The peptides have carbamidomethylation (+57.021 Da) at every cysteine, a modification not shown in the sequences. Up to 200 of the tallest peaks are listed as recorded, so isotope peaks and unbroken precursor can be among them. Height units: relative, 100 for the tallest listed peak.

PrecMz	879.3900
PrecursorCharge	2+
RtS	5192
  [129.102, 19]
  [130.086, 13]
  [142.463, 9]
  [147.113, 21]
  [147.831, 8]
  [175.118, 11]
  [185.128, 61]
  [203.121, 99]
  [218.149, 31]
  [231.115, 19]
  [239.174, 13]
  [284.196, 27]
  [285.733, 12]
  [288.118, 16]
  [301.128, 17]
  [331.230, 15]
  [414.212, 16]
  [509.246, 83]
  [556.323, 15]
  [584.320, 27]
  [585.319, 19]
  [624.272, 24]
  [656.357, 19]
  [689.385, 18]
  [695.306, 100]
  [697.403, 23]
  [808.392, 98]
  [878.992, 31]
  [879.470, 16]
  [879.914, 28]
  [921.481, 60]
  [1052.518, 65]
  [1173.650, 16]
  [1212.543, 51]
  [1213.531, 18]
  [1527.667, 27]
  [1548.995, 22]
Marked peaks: 175.118 = y1 +R; 509.246 = y4 +YNG; 624.272 = y5 +D; 695.306 = y6 +A; 808.392 = y7 +L; 921.481 = y8 +L; 1052.518 = y9 +M; 1212.543 = y10 +C; 1527.667 = y13 +EDA; 231.115 = b2 +MV; 203.121 = a2; 185.128 = int. LA
Proposed peptides: {"MVEDACMLLADYNGR": "99%"}
Mods: only the fixed ones; Molecular formula: C72H116N20O25S3; Calculated monoisotopic mass: 1756.7583 Da; Mass error: +4.1 ppm; Bond coverage: 9 of 14; Source protein: Regulation of nuclear pre-mRNA domain-containing protein 1A (RPRD1A, Q96P16); Taxon: Homo sapiens; Precursor neutral mass: 1756.765 Da; Order not shown by the fragments: M1-V2, E3-A5, Y12-G14

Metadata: Sample organism: Homo sapiens. Recorded for this sample: material: cultured cells; fraction: HILIC fraction 11. The protein sample was treated with trypsin for digestion. Precursors were fragmented using HCD.